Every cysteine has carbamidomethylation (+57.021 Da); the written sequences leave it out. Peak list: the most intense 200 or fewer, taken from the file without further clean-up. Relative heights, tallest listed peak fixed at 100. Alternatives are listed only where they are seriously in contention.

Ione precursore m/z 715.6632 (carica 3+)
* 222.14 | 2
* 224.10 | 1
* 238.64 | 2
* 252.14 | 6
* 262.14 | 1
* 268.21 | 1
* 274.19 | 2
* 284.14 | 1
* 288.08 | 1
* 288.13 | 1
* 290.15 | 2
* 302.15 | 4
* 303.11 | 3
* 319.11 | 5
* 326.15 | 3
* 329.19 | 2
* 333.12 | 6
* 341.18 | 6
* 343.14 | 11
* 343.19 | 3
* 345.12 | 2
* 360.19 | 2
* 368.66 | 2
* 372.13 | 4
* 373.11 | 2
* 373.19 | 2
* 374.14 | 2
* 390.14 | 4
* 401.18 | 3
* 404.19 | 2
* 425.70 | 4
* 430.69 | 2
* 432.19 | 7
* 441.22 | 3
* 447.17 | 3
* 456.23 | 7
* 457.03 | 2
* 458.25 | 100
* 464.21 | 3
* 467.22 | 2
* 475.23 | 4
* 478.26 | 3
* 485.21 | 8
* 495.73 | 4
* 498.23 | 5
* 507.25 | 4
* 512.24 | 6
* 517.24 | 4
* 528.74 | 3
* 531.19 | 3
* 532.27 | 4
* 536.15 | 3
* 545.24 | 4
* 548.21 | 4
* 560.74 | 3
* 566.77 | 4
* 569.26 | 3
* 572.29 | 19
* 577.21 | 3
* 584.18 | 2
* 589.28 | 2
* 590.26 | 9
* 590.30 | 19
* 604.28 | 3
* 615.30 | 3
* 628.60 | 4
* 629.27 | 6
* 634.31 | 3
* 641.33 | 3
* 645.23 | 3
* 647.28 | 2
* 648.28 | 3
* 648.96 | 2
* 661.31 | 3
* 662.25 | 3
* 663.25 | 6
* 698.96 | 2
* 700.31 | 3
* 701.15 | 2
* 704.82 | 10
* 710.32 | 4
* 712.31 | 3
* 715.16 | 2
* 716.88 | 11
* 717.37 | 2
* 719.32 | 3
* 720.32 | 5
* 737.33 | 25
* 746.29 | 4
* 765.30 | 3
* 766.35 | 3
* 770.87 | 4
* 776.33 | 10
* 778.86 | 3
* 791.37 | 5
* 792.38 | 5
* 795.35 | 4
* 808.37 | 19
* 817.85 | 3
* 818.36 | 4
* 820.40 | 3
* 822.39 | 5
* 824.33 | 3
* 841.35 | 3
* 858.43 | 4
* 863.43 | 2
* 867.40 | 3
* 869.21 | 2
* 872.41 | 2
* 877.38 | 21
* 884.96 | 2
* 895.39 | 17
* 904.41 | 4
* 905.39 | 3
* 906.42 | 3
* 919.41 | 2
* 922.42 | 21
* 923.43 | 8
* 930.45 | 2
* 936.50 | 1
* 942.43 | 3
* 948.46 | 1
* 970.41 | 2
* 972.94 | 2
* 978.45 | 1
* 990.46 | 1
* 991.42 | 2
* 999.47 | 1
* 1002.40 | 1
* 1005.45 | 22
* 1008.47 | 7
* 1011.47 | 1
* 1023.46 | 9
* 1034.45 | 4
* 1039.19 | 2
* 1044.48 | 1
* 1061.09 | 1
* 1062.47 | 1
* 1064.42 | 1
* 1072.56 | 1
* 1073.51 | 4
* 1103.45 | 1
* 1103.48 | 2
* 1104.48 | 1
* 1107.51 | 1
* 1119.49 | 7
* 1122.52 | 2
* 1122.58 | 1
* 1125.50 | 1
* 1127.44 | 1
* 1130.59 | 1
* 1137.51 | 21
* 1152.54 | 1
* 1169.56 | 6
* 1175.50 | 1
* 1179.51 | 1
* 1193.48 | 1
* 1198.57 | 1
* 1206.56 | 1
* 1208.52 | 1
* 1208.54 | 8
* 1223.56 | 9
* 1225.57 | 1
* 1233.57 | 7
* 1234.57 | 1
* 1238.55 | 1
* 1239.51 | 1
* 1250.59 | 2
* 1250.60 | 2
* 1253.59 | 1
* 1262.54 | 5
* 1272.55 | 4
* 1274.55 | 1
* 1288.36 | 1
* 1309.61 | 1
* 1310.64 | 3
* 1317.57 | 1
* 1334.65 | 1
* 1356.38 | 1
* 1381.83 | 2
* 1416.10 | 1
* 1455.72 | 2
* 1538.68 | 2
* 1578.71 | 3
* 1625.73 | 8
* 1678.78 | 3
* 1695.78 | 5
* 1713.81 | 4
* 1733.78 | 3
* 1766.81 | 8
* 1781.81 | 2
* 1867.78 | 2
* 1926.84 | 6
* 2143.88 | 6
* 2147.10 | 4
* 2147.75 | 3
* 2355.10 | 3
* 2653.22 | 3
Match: not identified
Observed mass: 2143.968 Da

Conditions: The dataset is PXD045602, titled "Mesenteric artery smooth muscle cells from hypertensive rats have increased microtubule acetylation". This sample is of Rattus norvegicus origin. Sample conditions: material: mesenteric artery; extract: anti-acetylated tubulin immunoprecipitation, trypsin and Glu-C digest. The protease used was trypsin. Recorded on timsTOF Pro. The software merged each recognised isotope cluster into one peak at charge 1.